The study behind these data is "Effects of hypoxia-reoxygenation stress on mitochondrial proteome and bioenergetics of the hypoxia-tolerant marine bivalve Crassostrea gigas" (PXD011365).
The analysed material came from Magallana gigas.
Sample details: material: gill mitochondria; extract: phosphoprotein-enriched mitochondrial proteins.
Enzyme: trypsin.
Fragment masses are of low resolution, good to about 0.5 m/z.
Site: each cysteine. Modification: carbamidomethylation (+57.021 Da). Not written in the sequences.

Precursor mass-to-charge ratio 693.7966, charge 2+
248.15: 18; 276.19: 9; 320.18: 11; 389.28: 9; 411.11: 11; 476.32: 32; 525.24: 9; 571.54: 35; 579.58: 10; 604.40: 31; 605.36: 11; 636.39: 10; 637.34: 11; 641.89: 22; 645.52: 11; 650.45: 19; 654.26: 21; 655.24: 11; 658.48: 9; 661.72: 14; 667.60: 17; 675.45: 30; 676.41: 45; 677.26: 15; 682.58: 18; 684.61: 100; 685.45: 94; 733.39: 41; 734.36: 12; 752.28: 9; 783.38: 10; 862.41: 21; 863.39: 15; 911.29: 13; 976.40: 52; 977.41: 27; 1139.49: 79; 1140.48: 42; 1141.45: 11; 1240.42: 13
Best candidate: SCYNEEQSLEK [99%]
PTMs: only the fixed ones
Calculated mass: 1385.5769 Da
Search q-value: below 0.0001
Measured neutral mass: 1385.579 Da
Annotation:
- p-H2O²⁺, 684.61
- y9, 1139.49
- y8, 976.40
- y9+i, 1140.48
- y6, 733.39
- y4, 476.32
- y5, 604.40
- y8+i, 977.41
- y7, 862.41
- b5, 654.26
- y10²⁺, 650.45
- b2, 248.15
- b10, 1240.42
- b7, 911.29
- y6+i, 734.36
- b3, 411.11
- y5+i, 605.36
- b5+i, 655.24
- b6, 783.38
- y3, 389.28
- y2, 276.19
- b4, 525.24